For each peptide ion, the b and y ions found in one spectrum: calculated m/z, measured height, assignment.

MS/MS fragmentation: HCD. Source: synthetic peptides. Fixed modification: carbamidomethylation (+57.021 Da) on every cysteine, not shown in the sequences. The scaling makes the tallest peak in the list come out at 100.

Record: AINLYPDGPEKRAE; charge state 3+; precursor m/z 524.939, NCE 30
185.128 26 b(2)+
299.171 18 b(3)+
365.198 1 y(6)++
375.199 8 y(3)+
393.709 23 y(7)++
412.255 2 b(4)+
451.222 4 y(8)++
499.749 100 y(9)++
503.294 5 y(4)+
575.319 1 b(5)+
581.280 75 y(10)++
637.822 19 y(11)++
694.844 77 y(12)++
729.389 4 y(6)+
751.386 2 y(13)++
786.410 20 y(7)+
901.437 5 y(8)+
998.490 50 y(9)+
1161.553 5 y(10)+

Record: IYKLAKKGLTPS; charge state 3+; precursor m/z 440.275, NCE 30
106.050 13 y(1)+
203.103 100 y(2)+
277.155 9 b(2)+
304.150 5 y(3)+
405.250 11 b(3)+
451.795 2 b(8)++
457.787 2 y(9)++
508.337 4 b(9)++
518.334 6 b(4)+
521.835 17 y(10)++
558.861 29 b(10)++
589.371 2 b(5)+
602.351 3 y(6)+
603.366 42 y(11)++
730.446 2 y(7)+
801.483 5 y(8)+
902.582 3 b(8)+
914.567 8 y(9)+

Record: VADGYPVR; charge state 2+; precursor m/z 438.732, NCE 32
171.113 23 b(2)+
175.119 16 y(1)+
274.187 2 y(2)+
286.140 4 b(3)+
371.240 38 y(3)+
534.303 9 y(4)+
591.325 92 y(5)+
706.352 100 y(6)+
777.389 74 y(7)+

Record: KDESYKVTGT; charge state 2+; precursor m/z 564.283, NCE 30
120.066 31 y(1)+
177.087 38 y(2)+
244.129 47 b(2)+
278.135 60 y(3)+
373.172 31 b(3)+
376.185 4 b(6)++
377.203 16 y(4)+
425.719 18 b(7)++
460.204 11 b(4)+
476.243 78 b(8)++
504.753 60 b(9)++
505.298 29 y(5)+
623.267 53 b(5)+
668.361 24 y(6)+
751.362 58 b(6)+
755.393 38 y(7)+
850.430 87 b(7)+
884.436 53 y(8)+
951.478 20 b(8)+
999.463 100 y(9)+
1008.500 7 b(9)+

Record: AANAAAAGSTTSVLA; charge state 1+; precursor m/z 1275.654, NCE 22
399.199 7 b(5)+
470.236 11 b(6)+
541.273 20 b(7)+
598.294 18 b(8)+
685.326 24 b(9)+
735.388 20 y(8)+
786.374 16 b(10)+
806.425 24 y(9)+
877.463 11 y(10)+
887.422 20 b(11)+
948.500 9 y(11)+
974.454 16 b(12)+
1073.522 58 b(13)+
1186.606 100 b(14)+

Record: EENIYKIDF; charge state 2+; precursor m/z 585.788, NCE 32
166.086 65 y(1)+
259.092 35 b(2)+
281.113 43 y(2)+
373.135 34 b(3)+
394.197 9 y(3)+
399.723 2 y(6)++
486.219 10 b(4)+
522.292 62 y(4)+
649.283 2 b(5)+
685.356 100 y(5)+
798.440 11 y(6)+
890.462 6 b(7)+
912.483 13 y(7)+
1005.489 5 b(8)+

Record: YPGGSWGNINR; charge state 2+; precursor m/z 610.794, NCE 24
175.119 3 y(1)+
261.123 8 b(2)+
289.162 3 y(2)+
318.145 3 b(3)+
462.198 3 b(5)+
529.262 100 y(10)++
573.310 11 y(5)+
759.390 8 y(6)+
846.422 5 y(7)+
903.443 5 y(8)+
960.465 27 y(9)+
1057.517 5 y(10)+

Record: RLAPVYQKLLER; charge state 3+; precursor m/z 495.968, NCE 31
175.119 15 y(1)+
219.645 6 b(4)++
270.192 2 b(2)+
304.162 9 y(2)+
329.716 15 y(5)++
341.230 39 b(3)+
350.711 4 b(6)++
393.745 4 y(6)++
417.246 38 y(3)+
438.282 3 b(4)+
475.277 17 y(7)++
478.787 2 b(8)++
530.330 83 y(4)+
535.329 14 b(9)++
537.351 100 b(5)+
573.338 3 y(9)++
591.872 2 b(10)++
608.856 2 y(10)++
656.393 2 b(11)++
658.425 63 y(5)+
665.398 4 y(11)++
700.414 46 b(6)+
786.483 26 y(6)+
828.473 31 b(7)+
949.547 10 y(7)+
956.568 3 b(8)+
1048.615 1 y(8)+

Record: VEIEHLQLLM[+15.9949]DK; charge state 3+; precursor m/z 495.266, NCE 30
147.113 14 y(1)+
229.118 46 b(2)+
262.140 18 y(2)+
409.175 24 y(3)+
507.276 93 y(8)++
522.259 22 y(4)+
571.797 32 y(9)++
608.304 5 b(5)+
628.339 100 y(10)++
635.343 27 y(5)+
692.861 96 y(11)++
763.402 29 y(6)+
849.446 2 b(7)+
876.486 40 y(7)+
962.531 2 b(8)+
1013.545 16 y(8)+
1142.587 6 y(9)+

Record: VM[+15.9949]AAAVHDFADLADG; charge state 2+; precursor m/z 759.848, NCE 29
191.066 21 y(2)+
247.111 31 b(2)+
262.103 10 y(3)+
318.148 16 b(3)+
375.187 3 y(4)+
389.185 7 b(4)+
406.192 4 b(8)++
460.222 5 b(5)+
479.726 4 b(9)++
515.245 5 b(10)++
559.291 3 b(6)+
565.759 5 y(11)++
572.758 100 b(11)++
629.300 13 b(12)++
664.819 3 b(13)++
696.350 4 b(7)+
722.332 4 b(14)++
811.377 4 b(8)+
958.445 6 b(9)+
960.406 3 y(9)+
1029.482 9 b(10)+
1059.474 2 y(10)+
1130.511 2 y(11)+
1144.509 39 b(11)+
1201.548 3 y(12)+
1257.593 11 b(12)+
1272.585 7 y(13)+
1328.630 4 b(13)+

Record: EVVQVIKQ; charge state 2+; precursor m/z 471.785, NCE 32
147.076 37 y(1)+
229.118 41 b(2)+
275.171 100 y(2)+
388.255 38 y(3)+
456.245 11 b(4)+
487.324 44 y(4)+
555.314 7 b(5)+
615.382 36 y(5)+
714.451 36 y(6)+

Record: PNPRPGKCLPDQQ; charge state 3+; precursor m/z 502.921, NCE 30
147.076 100 y(1)+
212.103 49 b(2)+
233.132 3 b(4)++
275.135 8 y(2)+
374.217 4 b(7)++
454.232 13 b(8)++
465.257 10 b(4)+
487.215 11 y(4)+
510.774 22 b(9)++
616.814 30 b(11)++
619.331 3 b(6)+
648.330 74 y(11)++
680.843 34 b(12)++
705.351 27 y(12)++
747.426 4 b(7)+
1020.541 7 b(9)+
1042.499 3 y(9)+

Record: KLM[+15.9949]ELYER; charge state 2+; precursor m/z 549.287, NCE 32
175.119 37 y(1)+
242.186 16 b(2)+
304.162 8 y(2)+
389.222 6 b(3)+
428.697 10 y(6)++
467.225 29 y(3)+
485.239 8 y(7)++
580.309 37 y(4)+
709.352 62 y(5)+
794.412 5 b(6)+
856.387 100 y(6)+
923.454 6 b(7)+
969.471 75 y(7)+